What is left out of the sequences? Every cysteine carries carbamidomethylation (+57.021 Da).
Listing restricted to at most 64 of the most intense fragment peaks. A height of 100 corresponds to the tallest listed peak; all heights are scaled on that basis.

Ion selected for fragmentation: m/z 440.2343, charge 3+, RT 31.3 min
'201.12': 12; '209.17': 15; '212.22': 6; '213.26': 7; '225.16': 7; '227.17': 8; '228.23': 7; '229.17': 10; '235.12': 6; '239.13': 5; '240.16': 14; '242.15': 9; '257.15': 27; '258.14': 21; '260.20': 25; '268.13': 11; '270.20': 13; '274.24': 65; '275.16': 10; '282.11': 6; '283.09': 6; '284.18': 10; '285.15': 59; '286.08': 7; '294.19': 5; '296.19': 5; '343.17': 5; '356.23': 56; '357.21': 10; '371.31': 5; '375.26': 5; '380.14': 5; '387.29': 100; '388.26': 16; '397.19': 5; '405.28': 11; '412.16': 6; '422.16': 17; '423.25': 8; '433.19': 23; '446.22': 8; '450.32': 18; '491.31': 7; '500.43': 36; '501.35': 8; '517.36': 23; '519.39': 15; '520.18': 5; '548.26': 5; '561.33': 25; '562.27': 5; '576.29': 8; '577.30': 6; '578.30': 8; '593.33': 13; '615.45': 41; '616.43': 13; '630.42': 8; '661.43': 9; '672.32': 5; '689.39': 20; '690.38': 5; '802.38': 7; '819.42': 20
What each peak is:
y2 +VR	274.24
y3 +I	387.29
y4 +L	500.43
y5 +D	615.45
b2 +FH	285.15
b3 +A	356.23
b4 +Y	519.39
b4++	260.20
b5 +G	576.29
b7 +QD	819.42
b7-NH3	802.38
a2	257.15
a4	491.31
b3 iso1	357.21
y3 iso1	388.26
y4 iso1	501.35
y5 iso1	616.43
Top hit: FHAYGQDLIVR (prob. 99%)
Modifications: none
Elemental formula: C61H91N17O16
Precursor error: -1.4 ppm
Backbone bonds with an ion: 8 of 10
Precursor neutral mass: 1317.681 Da
Residues whose order the peaks leave open: F1-H2, V10-R11

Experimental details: Cleavage enzyme: trypsin. MS/MS fragmentation: HCD. Expect fragment mass errors of up to 0.5 m/z.